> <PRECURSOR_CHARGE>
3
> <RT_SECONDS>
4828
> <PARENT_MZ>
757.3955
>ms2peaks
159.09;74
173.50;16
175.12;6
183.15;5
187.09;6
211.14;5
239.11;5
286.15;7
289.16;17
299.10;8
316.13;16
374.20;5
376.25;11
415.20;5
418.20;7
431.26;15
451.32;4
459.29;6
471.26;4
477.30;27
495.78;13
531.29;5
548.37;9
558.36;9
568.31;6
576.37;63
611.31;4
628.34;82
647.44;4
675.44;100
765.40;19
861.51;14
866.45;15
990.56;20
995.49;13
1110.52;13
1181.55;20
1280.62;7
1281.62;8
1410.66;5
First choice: (+304.21)-ATVVWEVADETHPLEGGR
Confidence in the match: 99%
Modified residues: a TMTpro tag on the N-terminus | Calculated mass: 2269.1664 Da | Share of listed intensity explained: 89% | Cleavages seen: 16 of 17 | Residues whose order the peaks leave open: none
Fragment ions:
imm(W): 159.09
y1: 175.12
int. PL-CO: 183.15
int. PL: 211.14
int. TH: 239.11
int. VW: 286.15
y3: 289.16
int. WE: 316.13
y7-H2O++: 374.20
b1: 376.25
int. VWE: 415.20
y4: 418.20
b2-H2O: 459.29
b2: 477.30
y5: 531.29
a3: 548.37
b3-H2O: 558.36
b3: 576.37
y6-NH3: 611.31
y6: 628.34
a4: 647.44
b4: 675.44
y7: 765.40
b5: 861.51
y8: 866.45
b6: 990.56
y9: 995.49
y10: 1110.52
y11: 1181.55
y12: 1280.62
y12 M+1: 1281.62

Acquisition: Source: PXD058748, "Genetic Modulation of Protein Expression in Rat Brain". This one is from Rattus norvegicus. Conditions of this sample: material: whole brain. The digesting enzyme was trypsin. These are HCD spectra acquired on Orbitrap Fusion.